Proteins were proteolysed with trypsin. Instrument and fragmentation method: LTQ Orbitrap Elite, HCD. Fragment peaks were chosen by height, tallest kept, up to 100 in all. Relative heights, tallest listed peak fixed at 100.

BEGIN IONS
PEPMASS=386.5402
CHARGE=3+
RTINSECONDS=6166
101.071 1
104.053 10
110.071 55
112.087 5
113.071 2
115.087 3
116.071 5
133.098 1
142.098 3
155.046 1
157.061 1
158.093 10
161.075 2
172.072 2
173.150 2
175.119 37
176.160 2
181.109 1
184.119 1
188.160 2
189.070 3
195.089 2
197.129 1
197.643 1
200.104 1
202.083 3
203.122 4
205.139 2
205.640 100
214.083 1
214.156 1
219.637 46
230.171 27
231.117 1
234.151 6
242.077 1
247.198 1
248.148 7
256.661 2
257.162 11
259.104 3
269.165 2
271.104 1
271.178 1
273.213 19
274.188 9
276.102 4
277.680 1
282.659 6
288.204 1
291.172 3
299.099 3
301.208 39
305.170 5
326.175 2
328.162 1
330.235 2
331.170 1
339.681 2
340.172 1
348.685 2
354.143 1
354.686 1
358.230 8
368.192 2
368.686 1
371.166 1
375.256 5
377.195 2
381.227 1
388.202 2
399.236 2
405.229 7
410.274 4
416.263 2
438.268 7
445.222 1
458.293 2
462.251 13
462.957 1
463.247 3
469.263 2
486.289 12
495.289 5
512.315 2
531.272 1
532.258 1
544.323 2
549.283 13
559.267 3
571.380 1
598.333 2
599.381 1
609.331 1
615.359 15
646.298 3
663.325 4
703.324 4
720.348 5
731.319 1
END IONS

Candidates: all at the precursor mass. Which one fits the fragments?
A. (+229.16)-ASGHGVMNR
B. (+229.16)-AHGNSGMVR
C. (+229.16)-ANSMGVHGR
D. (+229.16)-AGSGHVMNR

B: (+229.16)-AHGNSGMVR.

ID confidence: secure, 99%
Peak assignments: 104.053 imm. M | 110.071 imm. H | 112.087 imm. R-NH3 | 158.093 y(1)-NH3 | 161.075 GM-CO internal | 172.072 GN internal | 175.119 y(1) | 189.070 GM internal | 195.089 HG internal | 202.083 NS internal | 203.122 MV-CO internal | 219.637 b(2)++ | 230.171 cleaved tag | 231.117 MV internal | 248.148 b(3)++ | 257.162 y(2)-NH3 | 259.104 GNS internal | 273.213 a(1) | 274.188 y(2) | 276.102 SGM internal | 301.208 b(1) | 305.170 b(4)++ | 339.681 b(5)-H2O++ | 340.172 b(5)-NH3++ | 348.685 b(5)++ | 368.192 b(6)-H2O++ | 368.686 b(6)-NH3++ | 377.195 b(6)++ | 388.202 y(3)-NH3 | 405.229 y(3) | 410.274 a(2) | 438.268 b(2) | 445.222 y(4)-NH3 | 462.251 y(4) | 495.289 b(3) | 531.272 y(5)-H2O | 532.258 y(5)-NH3 | 549.283 y(5) | 609.331 b(4) | 646.298 y(6)-NH3 | 663.325 y(6) | 703.324 y(7)-NH3 | 720.348 y(7)